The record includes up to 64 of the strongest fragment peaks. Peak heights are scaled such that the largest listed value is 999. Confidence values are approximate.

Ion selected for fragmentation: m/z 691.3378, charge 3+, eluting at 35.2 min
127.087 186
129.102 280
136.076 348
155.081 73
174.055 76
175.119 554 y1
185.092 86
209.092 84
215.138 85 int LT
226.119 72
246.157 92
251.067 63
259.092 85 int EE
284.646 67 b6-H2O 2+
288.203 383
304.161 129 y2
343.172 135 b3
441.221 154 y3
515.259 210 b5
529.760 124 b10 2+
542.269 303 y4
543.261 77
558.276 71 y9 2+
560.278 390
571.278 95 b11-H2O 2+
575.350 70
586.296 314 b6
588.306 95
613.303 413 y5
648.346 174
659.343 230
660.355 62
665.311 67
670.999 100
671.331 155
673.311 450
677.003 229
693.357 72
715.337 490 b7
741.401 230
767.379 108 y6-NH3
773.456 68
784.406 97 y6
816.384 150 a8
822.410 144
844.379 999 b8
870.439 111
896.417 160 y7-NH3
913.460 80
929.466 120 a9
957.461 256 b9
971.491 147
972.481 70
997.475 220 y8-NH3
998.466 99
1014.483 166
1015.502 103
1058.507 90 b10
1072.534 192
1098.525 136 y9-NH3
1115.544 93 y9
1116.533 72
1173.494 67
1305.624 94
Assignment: RADATAEELTTEK[Carbamyl]ATHER
Posterior probability: 0.90
PTMs: carbamylation on K13; Elemental formula: C83H138N28O34; Calculated monoisotopic mass: 2070.9930 Da; Bond coverage: 13 of 17; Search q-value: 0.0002; Species: Salpingoeca rosetta; Observed mass: 2070.992 Da; Residues the ladder does not order: R1-D3, A4-T5, T11-E12

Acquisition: enzyme=trypsin.